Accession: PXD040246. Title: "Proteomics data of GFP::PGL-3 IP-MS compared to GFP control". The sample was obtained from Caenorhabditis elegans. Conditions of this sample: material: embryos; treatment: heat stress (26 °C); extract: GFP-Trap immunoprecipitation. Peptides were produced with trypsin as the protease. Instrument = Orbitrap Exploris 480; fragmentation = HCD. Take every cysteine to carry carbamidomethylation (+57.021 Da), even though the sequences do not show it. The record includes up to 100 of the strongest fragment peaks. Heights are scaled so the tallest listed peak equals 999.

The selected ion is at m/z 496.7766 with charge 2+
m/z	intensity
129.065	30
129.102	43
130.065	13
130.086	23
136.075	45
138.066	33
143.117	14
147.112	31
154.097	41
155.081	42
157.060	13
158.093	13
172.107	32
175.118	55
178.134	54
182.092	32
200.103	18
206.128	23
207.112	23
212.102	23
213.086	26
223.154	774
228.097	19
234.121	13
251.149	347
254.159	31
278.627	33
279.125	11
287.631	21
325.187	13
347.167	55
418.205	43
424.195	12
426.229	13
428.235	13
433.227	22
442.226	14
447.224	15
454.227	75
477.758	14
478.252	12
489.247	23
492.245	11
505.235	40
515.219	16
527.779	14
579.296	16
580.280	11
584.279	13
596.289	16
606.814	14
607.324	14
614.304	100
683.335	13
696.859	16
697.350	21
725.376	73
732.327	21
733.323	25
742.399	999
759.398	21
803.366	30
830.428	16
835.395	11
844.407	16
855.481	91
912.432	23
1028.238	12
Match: HIPRPNMK, strong
Precursor mass error: +0.1 ppm
Intensity explained: 64%
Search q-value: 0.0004
Order not fixed by the main ion series: P3-R4, P5-M7
Peak assignments: 742.399 y6+, 223.154 a2+, 251.149 b2+, 855.481 y7+, 725.376 y6-NH3+, 129.102 y1-H2O+, 254.159 int. PR, 147.112 y1+, 489.247 y4+, 212.102 int. PN, 130.086 y1-NH3+